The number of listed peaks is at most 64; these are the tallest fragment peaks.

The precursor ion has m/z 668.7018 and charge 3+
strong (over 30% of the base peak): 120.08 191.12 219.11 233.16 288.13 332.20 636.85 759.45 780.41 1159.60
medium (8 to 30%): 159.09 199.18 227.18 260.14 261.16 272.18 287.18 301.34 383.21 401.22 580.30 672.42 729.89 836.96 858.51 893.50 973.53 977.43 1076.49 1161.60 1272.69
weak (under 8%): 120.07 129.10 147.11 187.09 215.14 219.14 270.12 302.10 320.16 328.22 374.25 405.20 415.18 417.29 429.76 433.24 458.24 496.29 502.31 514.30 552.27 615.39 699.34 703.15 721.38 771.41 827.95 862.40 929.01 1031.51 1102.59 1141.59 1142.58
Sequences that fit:
- FALITWIGEDVSGLQRAK (0.99)
Formula: C92H146N24O26; Error: -0.2 ppm; Explained intensity: 82%; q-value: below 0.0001; Protein: Coactosin-like protein (Cotl1, Q9CQI6); Taxon: Mus musculus; Neutral mass: 2003.084 Da; Order taken from the database: R16-A17
Assignments:
- F immonium, 120.08
- y1-H2O, 129.10
- y1, 147.11
- W immonium, 159.09
- a2, 191.12
- LI-CO internal, 199.18
- IT internal, 215.14
- b2, 219.11
- LI internal, 227.18
- TW-CO internal, 260.14
- TW-H2O internal, 270.12
- TW internal, 288.13
- GED internal, 302.10
- LIT internal, 328.22
- b3, 332.20
- y3, 374.25
- ITW-H2O internal, 383.21
- ITW internal, 401.22
- IGED internal, 415.18
- y8(2+), 429.76
- TWIG internal, 458.24
- y4, 502.31
- LITW internal, 514.30
- y11(2+), 580.30
- y5, 615.39
- y12(2+), 636.85
- y6, 672.42
- y13(2+), 729.89
- y7, 759.45
- y14-H2O(2+), 771.41
- y14(2+), 780.41
- y15-H2O(2+), 827.95
- y15(2+), 836.96
- y8, 858.51
- y16(2+), 893.50
- y17(2+), 929.01
- y9, 973.53
- y10, 1102.59
- y11-H2O, 1141.59
- y11-NH3, 1142.58
- y11, 1159.60
- y12, 1272.69

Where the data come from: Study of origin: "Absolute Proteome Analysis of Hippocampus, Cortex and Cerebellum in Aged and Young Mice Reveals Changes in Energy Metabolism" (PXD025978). Sample origin: Mus musculus. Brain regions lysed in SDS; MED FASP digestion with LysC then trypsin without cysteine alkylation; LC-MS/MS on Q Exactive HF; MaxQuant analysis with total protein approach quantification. Experimental condition: strain: C57BL/10J; extract: SDS lysate, MED FASP LysC and trypsin digest. The digestion used trypsin. Acquisition: HCD on Q Exactive HF.